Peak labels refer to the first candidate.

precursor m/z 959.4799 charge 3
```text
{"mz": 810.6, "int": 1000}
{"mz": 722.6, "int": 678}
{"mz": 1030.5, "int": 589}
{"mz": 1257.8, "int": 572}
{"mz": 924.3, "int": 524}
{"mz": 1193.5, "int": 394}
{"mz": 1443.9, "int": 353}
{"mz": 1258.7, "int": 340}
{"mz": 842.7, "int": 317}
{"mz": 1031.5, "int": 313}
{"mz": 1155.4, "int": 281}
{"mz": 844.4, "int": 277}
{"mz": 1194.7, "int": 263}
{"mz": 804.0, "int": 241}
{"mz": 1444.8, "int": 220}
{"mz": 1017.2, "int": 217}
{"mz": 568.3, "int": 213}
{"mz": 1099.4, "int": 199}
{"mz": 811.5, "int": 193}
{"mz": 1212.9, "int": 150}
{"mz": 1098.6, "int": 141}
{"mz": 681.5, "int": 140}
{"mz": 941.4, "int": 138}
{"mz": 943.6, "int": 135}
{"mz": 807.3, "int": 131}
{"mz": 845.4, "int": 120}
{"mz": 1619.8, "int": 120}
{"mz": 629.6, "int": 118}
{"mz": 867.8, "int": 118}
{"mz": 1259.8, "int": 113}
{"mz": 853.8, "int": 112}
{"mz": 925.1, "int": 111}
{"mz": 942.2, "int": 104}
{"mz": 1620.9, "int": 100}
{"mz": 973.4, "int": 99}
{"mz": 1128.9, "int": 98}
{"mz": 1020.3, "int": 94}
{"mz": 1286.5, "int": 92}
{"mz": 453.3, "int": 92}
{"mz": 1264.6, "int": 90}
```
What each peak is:
y3 453.3
y4 568.3
y5 681.5
y6 844.4
y7 973.4
y8 1030.5
y9 1193.5
y10 1264.6
y13 1619.8
y13^2+ 810.6
b12 1257.8
b12^2+ 629.6
b15^2+ 807.3
b16^2+ 842.7
b17^2+ 924.3
b19^2+ 1017.2
b20^2+ 1098.6
b21^2+ 1155.4
b22^2+ 1212.9
b23^2+ 1286.5
b18-H2O^2+ 943.6
y6 isotope 845.4
y8 isotope 1031.5
y9 isotope 1194.7
b12 isotope 1258.7
y13 isotope 1620.9
What it could be:
#1 LAEILHPGIALEPEEAYGEYLDFMR, fairly confident, 90%
PTMs: none
Chemical formula: C132H198N30O40S
Calculated monoisotopic mass: 2875.4102 Da
Precursor mass error: +2.7 ppm
Matched intensity: 71%
Cleavages seen: 10 of 24
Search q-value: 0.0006
Precursor neutral mass: 2875.418 Da

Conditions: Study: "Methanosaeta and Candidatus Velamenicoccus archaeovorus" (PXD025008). The sample: run type: fraction series; organism: Methanosaeta and Candidatus Velamenicoccus archaeovorus (enrichment culture); material: cells; medium: methanogenic medium with limonene as carbon source; fraction: gel slice 10. The proteins had been digested by trypsin. The mass spectrometer used was LTQ Orbitrap Velos, with CID as the fragmentation method. Expect fragment mass errors of up to 0.5 m/z.